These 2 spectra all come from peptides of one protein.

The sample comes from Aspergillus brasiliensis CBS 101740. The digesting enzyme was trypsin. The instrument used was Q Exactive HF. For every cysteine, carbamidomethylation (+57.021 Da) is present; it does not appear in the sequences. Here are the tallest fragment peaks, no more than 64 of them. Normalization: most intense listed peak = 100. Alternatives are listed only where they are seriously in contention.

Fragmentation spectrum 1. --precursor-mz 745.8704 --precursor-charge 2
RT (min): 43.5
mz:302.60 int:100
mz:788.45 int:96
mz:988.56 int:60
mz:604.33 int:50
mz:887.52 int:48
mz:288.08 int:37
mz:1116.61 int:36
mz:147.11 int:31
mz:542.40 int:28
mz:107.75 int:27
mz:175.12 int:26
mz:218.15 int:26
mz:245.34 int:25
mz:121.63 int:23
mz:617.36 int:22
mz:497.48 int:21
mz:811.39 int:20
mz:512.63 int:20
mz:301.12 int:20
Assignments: {"147.11": "y1+", "218.15": "y2+", "604.33": "y6+", "788.45": "y8+", "887.52": "y9+", "988.56": "y10+", "1116.61": "y12+", "288.08": "b3+"}
Matches: {"GDDSGATVALSVEAAK": "99%"}

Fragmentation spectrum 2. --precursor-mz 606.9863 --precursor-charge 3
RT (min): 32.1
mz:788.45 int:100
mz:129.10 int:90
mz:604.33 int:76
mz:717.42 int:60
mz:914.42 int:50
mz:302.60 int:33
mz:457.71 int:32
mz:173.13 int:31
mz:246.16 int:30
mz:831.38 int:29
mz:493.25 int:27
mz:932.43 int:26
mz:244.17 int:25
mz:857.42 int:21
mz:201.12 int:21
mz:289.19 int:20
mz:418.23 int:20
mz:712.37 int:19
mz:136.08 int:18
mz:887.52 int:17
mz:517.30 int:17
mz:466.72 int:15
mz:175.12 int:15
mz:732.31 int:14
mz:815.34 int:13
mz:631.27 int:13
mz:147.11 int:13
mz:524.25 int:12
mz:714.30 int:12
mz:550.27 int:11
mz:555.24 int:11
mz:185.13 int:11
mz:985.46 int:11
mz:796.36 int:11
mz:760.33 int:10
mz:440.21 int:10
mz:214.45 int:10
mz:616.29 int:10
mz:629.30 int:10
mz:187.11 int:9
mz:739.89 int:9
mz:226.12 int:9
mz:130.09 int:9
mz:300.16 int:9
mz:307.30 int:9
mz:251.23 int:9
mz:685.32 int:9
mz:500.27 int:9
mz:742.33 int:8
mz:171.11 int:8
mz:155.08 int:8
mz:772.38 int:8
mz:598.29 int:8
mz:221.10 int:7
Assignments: {"147.11": "y1+", "289.19": "y3+", "418.23": "y4+", "517.30": "y5+", "604.33": "y6+", "717.42": "y7+", "788.45": "y8+", "887.52": "y9+", "201.12": "b2+", "616.29": "b6+", "760.33": "b8+", "831.38": "b9+", "932.43": "b10+", "466.72": "b10++", "129.10": "y1-H2O+", "130.09": "y1-NH3+", "500.27": "y5-NH3+", "598.29": "b6-H2O+", "685.32": "b7-H2O+", "742.33": "b8-H2O+", "914.42": "b10-H2O+", "457.71": "b10-H2O++", "173.13": "a2+", "171.11": "int. VA", "185.13": "int. AL", "187.11": "int. SV", "300.16": "int. VEA"}
Matches: {"VTKGDDSGATVALSVEAAK": "99%"}

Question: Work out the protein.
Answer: Dihydrolipoyl dehydrogenase (ASPBRDRAFT_195411, A0A1L9UMB4).

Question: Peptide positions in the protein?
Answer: VTKGDDSGATVALSVEAAK (285-303), GDDSGATVALSVEAAK (288-303).

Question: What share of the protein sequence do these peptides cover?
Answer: Of 514 residues, they cover 19 (4%).